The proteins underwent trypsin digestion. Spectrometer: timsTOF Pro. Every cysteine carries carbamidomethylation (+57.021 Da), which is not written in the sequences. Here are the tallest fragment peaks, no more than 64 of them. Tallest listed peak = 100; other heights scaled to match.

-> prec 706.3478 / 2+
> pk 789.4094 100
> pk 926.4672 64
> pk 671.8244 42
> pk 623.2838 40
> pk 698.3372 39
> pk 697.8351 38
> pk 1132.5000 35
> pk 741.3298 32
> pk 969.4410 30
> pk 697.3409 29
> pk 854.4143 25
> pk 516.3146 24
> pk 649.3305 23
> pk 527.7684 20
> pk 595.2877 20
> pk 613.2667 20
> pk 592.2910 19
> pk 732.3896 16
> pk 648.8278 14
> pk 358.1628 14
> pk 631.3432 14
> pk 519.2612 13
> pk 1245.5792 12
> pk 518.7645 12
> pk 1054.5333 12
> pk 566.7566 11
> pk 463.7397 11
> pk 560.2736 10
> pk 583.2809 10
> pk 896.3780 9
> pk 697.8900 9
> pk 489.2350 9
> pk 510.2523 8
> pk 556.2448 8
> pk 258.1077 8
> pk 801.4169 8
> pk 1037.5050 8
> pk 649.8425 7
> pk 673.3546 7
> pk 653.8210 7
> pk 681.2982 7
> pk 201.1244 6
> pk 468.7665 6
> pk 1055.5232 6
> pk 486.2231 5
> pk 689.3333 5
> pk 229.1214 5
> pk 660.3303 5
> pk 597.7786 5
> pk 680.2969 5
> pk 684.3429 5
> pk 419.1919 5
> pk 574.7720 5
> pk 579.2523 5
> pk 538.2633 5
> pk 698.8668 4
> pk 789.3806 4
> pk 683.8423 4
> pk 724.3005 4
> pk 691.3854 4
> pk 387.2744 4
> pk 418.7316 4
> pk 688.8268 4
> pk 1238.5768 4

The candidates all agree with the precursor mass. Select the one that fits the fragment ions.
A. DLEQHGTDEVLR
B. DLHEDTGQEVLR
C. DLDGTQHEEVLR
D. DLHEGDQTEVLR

Best fit: A

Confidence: secure, 99%
Fragment annotation:
201.1244: a_2
229.1214: b_2
258.1077: int. EQ
358.1628: b_3
387.2744: y_3
463.7397: y_8^2
486.2231: b_4
516.3146: y_4
518.7645: y_9-H2O^2
519.2612: y_9-NH3^2
527.7684: y_9^2
583.2809: y_10-H2O^2
592.2910: y_10^2
595.2877: a_5
623.2838: b_5
631.3432: y_5
648.8278: y_11^2
680.2969: b_6
697.3409: parent-H2O^2
697.8351: parent-NH3^2
698.3372: parent-NH3^2 isotope
732.3896: y_6
789.4094: y_7
896.3780: b_8
926.4672: y_8
1037.5050: y_9-NH3
1054.5333: y_9
Likely also present: APLYDLQGHEDR (2+, m/z 707.34): y_3 419.1919, b_5 560.2736, y_5 613.2667, b_6 673.3546, y_6 741.3298, b_7 801.4169, y_7 854.4143, y_8 969.4410, y_9 1132.5000